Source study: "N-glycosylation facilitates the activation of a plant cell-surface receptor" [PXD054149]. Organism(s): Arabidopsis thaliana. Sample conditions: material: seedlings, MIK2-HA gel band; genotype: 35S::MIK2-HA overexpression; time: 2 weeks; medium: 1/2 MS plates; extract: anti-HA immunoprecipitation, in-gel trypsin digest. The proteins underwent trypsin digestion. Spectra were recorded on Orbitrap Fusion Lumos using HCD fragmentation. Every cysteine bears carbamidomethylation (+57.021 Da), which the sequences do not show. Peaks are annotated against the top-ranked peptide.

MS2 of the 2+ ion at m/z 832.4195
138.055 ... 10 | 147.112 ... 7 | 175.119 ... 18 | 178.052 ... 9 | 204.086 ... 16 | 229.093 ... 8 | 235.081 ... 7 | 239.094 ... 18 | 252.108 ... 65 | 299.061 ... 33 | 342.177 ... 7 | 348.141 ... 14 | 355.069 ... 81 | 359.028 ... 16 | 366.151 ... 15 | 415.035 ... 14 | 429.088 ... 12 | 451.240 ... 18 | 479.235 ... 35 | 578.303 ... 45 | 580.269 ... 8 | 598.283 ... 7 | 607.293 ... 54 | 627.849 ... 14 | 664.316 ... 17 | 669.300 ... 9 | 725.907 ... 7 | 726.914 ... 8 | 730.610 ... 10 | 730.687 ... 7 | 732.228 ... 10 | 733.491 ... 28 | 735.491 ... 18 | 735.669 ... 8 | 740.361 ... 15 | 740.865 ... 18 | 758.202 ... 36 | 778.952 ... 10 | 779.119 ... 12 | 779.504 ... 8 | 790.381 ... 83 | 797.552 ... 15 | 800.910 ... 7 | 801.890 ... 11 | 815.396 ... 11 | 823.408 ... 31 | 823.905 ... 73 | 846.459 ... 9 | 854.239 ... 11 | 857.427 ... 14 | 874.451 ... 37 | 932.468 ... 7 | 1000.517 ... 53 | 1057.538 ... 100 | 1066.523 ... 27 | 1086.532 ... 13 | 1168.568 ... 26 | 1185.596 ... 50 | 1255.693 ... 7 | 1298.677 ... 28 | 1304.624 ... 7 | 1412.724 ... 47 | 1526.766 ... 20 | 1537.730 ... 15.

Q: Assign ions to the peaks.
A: 175.119 y1 | 229.093 int NN | 235.081 b2-NH3 | 252.108 b2 | 342.177 int NNL | 348.141 b3-H2O | 366.151 b3 | 451.240 a4 | 479.235 b4 | 578.303 y5 | 607.293 b5 | 664.316 b6 | 790.381 y7 | 823.408 precursor-H2O²⁺ | 823.905 precursor-NH3²⁺ | 846.459 a8 | 857.427 b8-NH3 | 874.451 b8 | 1000.517 y9 | 1057.538 y10 | 1086.532 b10 | 1168.568 y11-NH3 | 1185.596 y11 | 1298.677 y12 | 1412.724 y13 | 1526.766 y14

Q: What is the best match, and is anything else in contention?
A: HNNLQGPIPDNAAFR, probability 99%

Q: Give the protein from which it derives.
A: MDIS1-interacting receptor like kinase 2 (MIK2, Q8VZG8), residues 655 to 669 (other genes whose proteins hold it: 4).

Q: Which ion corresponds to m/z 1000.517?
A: What appears at m/z 1000.517 is y9, namely the last 9 residues (PIPDNAAFR), charge 1+.

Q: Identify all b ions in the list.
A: b2, b3, b4, b5, b6, b8 and b10.